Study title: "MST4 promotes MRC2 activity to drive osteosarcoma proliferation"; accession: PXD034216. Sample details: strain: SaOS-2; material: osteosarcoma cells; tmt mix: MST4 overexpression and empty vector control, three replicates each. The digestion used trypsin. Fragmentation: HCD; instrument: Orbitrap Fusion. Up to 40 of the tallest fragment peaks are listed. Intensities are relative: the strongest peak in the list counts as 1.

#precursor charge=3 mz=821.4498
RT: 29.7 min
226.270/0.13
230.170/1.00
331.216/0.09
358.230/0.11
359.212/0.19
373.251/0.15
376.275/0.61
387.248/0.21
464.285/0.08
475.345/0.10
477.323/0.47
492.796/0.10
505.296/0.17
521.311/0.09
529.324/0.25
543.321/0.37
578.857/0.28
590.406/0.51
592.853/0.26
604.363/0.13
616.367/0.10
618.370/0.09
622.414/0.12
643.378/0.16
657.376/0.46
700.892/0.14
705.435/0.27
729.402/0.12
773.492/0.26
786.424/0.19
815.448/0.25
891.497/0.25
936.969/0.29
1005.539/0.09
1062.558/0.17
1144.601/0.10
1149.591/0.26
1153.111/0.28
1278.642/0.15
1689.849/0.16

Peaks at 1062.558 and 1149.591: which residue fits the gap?
Gap: 87.033 | Match: serine (S) | Residue mass: 87.032

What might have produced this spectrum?
(tmt)-EGK(tmt)PGGTVESGNGEDLTK(tmt)
Match confidence: 99%

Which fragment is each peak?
{"230.170": "whole tag", "331.216": "a1", "359.212": "b1", "376.275": "y1", "387.248": "b3^2", "464.285": "b5^2", "477.323": "y2", "492.796": "b6^2", "543.321": "b7^2", "590.406": "y3", "592.853": "b8^2", "657.376": "b9^2", "700.892": "b10^2", "705.435": "y4", "729.402": "b11^2", "773.492": "b3", "786.424": "b12^2", "815.448": "precursor-H2O^3", "891.497": "y6", "936.969": "b15^2", "1005.539": "y7", "1062.558": "y8", "1149.591": "y9", "1278.642": "y10", "1689.849": "y15"}

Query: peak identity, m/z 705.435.
The peak at m/z 705.435 is the ion y4, which here means the last 4 residues (DLTK), charge 1+.